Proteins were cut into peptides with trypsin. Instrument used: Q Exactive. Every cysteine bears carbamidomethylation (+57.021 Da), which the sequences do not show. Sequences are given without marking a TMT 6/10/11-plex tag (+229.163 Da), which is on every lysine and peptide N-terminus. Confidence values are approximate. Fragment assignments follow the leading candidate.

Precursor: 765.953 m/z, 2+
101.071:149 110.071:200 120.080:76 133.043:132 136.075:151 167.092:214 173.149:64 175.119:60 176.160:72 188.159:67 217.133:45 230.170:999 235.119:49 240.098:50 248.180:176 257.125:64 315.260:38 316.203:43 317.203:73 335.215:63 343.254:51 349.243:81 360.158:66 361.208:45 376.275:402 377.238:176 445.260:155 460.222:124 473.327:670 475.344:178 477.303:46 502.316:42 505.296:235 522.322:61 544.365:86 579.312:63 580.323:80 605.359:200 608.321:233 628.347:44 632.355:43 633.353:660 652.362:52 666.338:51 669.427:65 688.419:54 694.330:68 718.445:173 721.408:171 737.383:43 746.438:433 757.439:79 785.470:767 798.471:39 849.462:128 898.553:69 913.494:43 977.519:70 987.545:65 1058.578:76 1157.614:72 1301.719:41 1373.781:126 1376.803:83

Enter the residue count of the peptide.
Peptide length = 10 residues.

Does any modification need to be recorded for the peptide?
No modification to report.

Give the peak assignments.
immonium Q	101.071
immonium F	120.080
tag ion	230.170
QQ internal	257.125
a1	349.243
y1	376.275
b1	377.238
y2	473.327
a2	477.303
b2	505.296
y3	544.365
a3	605.359
b3	633.353
y5	688.419
a4	718.445
b4	746.438
prec-NH3++	757.439
y6	785.470
y7	898.553
b7	987.545
b8	1058.578

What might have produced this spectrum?
1) FQQIPGSAPK (prob. 0.99)

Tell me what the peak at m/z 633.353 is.
m/z 633.353 is b3: the first 3 residues (FQQ), charge 1+.